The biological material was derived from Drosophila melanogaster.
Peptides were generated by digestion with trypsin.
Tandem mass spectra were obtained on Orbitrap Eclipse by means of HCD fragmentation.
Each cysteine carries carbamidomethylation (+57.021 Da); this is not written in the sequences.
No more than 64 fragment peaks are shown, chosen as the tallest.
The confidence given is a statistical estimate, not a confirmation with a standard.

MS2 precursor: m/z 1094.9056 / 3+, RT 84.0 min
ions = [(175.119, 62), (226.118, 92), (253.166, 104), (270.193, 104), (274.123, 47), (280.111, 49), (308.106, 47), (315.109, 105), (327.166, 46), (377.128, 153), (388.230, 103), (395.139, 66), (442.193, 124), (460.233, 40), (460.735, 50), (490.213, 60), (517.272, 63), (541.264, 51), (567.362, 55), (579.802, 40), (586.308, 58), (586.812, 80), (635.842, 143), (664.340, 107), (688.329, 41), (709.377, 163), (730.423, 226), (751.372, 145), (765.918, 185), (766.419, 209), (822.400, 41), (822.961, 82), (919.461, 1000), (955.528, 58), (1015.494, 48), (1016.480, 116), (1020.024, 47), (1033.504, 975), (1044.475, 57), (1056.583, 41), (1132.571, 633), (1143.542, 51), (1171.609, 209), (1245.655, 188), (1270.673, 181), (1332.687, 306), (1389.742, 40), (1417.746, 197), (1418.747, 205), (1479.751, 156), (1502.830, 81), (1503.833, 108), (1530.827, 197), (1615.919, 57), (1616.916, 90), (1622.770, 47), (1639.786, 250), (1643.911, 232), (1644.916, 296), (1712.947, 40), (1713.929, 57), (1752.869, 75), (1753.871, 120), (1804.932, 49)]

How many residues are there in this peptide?
28 amino acid residues.

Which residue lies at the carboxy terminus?
Arginine, written R.

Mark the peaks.
y1 (175.119), y3 (388.230), y4 (517.272), y5 (664.340), y6 (751.372), y8 (919.461), y8++ (460.233), y9 (1033.504), y10 (1132.571), y11 (1245.655), y12 (1332.687), y13 (1479.751), y14 (1639.786), y15 (1752.869), b2 (270.193), b5 (567.362), b6 (730.423), b8 (955.528), b9 (1056.583), b10 (1171.609), b10++ (586.308), b11 (1270.673), b11++ (635.842), b12 (1417.746), b12++ (709.377), b13 (1530.827), b13++ (765.918), b14 (1643.911), y9-H2O (1015.494), y9-NH3 (1016.480), y14-NH3 (1622.770), b2-NH3 (253.166), a12 (1389.742), a13 (1502.830), a14 (1615.919), int. PQ (226.118), int. IC (274.123), int. CF-CO (280.111), int. CF (308.106), int. PQT (327.166), int. CFS-H2O (377.128), int. CFS (395.139), int. PQTD (442.193), int. PQTDV (541.264), int. PQTDVF (688.329), b10++ 13C (586.812), b13++ 13C (766.419), b12 13C (1418.747), a13 13C (1503.833), a14 13C (1616.916), b14 13C (1644.916), y15 13C (1753.871)

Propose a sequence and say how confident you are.
LRPLSYPQTDVFLICFSLVNPASFENVR
Match confidence: very high
Close rivals: n/a

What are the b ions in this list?
b2, b5, b6, b8, b9, b10, b11, b12, b13 and b14.